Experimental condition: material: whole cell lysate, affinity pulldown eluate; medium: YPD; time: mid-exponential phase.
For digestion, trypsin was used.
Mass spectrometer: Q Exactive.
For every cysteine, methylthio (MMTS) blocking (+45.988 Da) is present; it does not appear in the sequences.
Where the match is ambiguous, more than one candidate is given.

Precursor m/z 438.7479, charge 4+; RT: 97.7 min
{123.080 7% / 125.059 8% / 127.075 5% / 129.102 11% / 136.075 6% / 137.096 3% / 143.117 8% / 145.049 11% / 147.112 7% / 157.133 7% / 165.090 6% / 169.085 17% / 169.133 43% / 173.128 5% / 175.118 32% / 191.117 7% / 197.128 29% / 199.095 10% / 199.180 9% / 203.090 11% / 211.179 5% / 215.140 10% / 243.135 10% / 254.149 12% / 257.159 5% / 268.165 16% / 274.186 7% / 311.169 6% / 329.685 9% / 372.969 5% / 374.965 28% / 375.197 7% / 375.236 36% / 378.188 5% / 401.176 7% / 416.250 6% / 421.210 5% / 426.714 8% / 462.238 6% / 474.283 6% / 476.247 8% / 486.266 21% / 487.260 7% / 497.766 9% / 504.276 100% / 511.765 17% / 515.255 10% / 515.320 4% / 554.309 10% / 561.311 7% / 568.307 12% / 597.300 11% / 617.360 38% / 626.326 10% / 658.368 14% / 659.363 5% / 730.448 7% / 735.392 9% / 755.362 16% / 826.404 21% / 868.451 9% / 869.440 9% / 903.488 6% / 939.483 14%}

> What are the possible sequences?
DREPKEPVALIETVR, firm, 99%

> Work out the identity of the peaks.
175.118 -> y1; 274.186 -> y2; 375.236 -> y3; 504.276 -> y4; 617.360 -> y5; 730.448 -> y6; 401.176 -> b3; 626.326 -> b5; 755.362 -> b6; 378.188 -> b6++; 426.714 -> b7++; 476.247 -> b8++; 511.765 -> b9++; 568.307 -> b10++; 257.159 -> y2-NH3; 486.266 -> y4-H2O; 169.133 -> int PV-CO; 197.128 -> int PV; 215.140 -> int IE-CO; 243.135 -> int IE; 268.165 -> int PVA

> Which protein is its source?
26S proteasome regulatory subunit RPN2 (RPN2, P32565), residues 907 to 921.

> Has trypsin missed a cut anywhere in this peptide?
n = 2; after R2 and K5.

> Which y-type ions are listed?
y1, y2, y3, y4, y5 and y6.

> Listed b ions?
b3, b5, b6, b7, b8, b9 and b10.